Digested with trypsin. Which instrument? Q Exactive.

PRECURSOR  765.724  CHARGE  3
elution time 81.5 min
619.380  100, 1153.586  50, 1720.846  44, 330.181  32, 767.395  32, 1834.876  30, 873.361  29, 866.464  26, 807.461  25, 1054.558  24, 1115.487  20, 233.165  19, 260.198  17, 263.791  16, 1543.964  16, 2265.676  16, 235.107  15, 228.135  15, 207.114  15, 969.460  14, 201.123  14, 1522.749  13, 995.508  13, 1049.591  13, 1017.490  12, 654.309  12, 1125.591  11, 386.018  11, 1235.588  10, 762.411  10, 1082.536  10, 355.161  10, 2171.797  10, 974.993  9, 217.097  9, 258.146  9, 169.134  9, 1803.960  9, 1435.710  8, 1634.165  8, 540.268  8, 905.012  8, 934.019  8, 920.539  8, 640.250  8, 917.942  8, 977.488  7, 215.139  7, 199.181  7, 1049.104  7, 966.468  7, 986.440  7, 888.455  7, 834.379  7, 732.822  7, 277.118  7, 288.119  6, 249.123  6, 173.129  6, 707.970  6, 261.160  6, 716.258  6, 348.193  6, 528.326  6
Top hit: none found
Neutral mass: 2294.150 Da